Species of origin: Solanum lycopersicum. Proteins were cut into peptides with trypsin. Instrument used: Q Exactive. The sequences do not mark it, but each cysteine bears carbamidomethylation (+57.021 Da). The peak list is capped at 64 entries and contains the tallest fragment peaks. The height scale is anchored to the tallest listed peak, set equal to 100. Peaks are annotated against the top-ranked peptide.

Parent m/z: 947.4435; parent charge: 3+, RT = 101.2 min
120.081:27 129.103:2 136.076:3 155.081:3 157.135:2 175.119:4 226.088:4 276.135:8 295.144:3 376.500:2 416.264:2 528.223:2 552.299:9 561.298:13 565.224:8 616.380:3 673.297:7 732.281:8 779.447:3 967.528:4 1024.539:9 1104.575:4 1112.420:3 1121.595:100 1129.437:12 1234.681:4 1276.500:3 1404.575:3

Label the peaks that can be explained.
1121.595 y10; 120.081 immonium F; 561.298 y10^2+; 1129.437 b9; 552.299 y10-H2O^2+; 1024.539 y9; 276.135 internal-FQ; 732.281 b5; 673.297 internal-PDNAFQ; 967.528 y8; 1104.575 y10-NH3; 175.119 y1; 1234.681 y11; 1404.575 b11; 295.144 b2; 616.380 y5; 1112.420 b9-NH3; 155.081 internal-PG; 136.076 immonium Y; 1276.500 b10; 779.447 y6; 416.264 y3

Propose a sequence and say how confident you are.
FFYNCPDNAFQMALPGTSYSLLQR
Conf.: confident, 99%

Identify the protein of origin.
Protein RETICULATA-RELATED 4, chloroplastic (LOC101245023, A0A3Q7IY58), residues 256 to 279.

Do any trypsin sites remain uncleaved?
Missed cleavages: none.

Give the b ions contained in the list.
b2, b5, b9, b10 and b11.